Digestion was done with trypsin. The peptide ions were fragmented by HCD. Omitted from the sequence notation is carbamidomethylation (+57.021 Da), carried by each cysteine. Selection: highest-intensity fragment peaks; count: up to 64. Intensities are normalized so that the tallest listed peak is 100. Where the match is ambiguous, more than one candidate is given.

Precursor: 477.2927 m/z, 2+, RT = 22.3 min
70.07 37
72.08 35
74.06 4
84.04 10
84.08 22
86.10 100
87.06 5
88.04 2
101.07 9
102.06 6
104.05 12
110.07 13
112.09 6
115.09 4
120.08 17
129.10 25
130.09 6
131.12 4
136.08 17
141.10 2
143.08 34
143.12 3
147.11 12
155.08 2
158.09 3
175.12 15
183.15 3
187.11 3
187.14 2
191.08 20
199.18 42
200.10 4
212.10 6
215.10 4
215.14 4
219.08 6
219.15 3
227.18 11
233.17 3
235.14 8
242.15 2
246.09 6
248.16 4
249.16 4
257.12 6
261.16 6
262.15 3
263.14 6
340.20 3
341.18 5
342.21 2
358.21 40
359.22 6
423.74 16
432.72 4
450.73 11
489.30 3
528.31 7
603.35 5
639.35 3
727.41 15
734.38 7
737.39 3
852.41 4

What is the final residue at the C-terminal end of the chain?
It is lysine (K).

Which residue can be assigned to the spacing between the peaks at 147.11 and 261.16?
Taking the difference yields 114.05, in agreement with asparagine (N), residue mass 114.04.

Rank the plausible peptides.
LIAQGLPNK - 0.99

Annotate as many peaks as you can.
imm. P at 70.07, imm. Q-NH3 at 84.04, imm. K-NH3 at 84.08, imm. L/I at 86.10, imm. N at 87.06, imm. Q at 101.07, y1-H2O at 129.10, y1-NH3 at 130.09, y1 at 147.11, a2 at 199.18, int AQ at 200.10, int PN at 212.10, b2 at 227.18, int AQG at 257.12, y2 at 261.16, y3-H2O at 340.20, y3-NH3 at 341.18, y3 at 358.21, y5 at 528.31, y6-NH3 at 639.35, y7 at 727.41

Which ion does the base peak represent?
The peak at m/z 86.10 is assigned to imm. L/I, which represents the immonium ion of leucine or isoleucine.

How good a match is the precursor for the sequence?
The theoretical m/z is 477.2926, which gives an error of +0.3 ppm.

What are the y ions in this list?
y1, y2, y3, y5 and y7.

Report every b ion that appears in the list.
b2.